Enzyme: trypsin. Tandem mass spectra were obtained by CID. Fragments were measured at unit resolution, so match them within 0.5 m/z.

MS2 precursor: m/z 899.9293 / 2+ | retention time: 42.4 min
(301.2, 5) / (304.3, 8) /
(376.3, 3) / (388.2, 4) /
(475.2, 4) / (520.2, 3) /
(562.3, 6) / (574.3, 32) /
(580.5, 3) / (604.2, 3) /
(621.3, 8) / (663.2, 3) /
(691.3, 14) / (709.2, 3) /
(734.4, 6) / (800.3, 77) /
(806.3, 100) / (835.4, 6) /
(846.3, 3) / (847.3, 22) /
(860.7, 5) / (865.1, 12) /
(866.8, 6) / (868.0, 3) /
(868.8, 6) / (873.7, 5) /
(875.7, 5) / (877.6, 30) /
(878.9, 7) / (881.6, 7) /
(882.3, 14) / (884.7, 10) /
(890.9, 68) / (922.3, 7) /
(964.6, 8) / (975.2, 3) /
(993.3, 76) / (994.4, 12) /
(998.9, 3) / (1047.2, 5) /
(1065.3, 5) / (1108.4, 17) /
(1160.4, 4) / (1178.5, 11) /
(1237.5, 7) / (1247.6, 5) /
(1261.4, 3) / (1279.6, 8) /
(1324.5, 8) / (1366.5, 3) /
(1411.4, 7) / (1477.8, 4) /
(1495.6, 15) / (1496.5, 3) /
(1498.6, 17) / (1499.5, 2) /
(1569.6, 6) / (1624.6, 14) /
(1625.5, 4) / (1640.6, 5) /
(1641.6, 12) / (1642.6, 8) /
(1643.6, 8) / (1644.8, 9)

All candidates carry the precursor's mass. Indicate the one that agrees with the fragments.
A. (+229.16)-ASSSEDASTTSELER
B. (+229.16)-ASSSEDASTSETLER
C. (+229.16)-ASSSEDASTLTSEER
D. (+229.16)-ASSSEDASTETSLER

C

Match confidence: 0.99
Peaks accounted for: 301.2 b1 | 304.3 y2 | 388.2 b2 | 475.2 b3 | 520.2 y4 | 562.3 b4 | 604.2 y5-NH3 | 621.3 y5 | 691.3 b5 | 734.4 y6 | 806.3 b6 | 835.4 y7 | 890.9 prec-H2O 2+ | 922.3 y8 | 964.6 b8 | 993.3 y9 | 994.4 y9 isotope | 1108.4 y10 | 1178.5 b10 | 1237.5 y11 | 1279.6 b11 | 1324.5 y12 | 1366.5 b12 | 1477.8 b13-H2O | 1495.6 b13 | 1496.5 b13 isotope | 1498.6 y14 | 1499.5 y14 isotope | 1624.6 b14 | 1625.5 b14 isotope